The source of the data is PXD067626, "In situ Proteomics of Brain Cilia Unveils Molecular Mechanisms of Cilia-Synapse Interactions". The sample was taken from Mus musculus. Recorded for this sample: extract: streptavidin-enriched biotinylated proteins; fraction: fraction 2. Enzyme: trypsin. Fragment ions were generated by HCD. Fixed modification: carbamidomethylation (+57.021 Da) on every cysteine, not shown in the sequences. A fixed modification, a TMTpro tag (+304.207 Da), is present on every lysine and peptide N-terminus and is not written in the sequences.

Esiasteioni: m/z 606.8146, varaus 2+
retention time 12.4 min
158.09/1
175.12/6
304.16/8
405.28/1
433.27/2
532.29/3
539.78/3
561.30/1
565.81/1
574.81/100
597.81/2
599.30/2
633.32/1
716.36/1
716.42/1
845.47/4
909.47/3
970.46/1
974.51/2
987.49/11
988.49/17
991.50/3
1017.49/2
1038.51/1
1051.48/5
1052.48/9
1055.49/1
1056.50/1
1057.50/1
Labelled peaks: 158.09 = y1-17 | 175.12 = y1 | 304.16 = y2 | 405.28 = a1 | 433.27 = b1 | 574.81 = parent-64^2 | 597.81 = parent-18^2 | 633.32 = y5 | 716.36 = y6-64 | 716.42 = b4-64 | 845.47 = b5-64 | 909.47 = b5 | 974.51 = b6-64 | 1038.51 = b6
Top candidate: QM[+15.9949]LSEER, 90%
Elemental formula: C43[13C]7H86N12[15N]2O18S; Monoisotopic mass: 1211.6141 Da; Share of listed intensity explained: 68%; Cleavages seen: 4 of 6; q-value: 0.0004; Source protein: Zinc finger ZZ-type and EF-hand domain-containing protein 1 (Zzef1, Q5SSH7); Organism: Mus musculus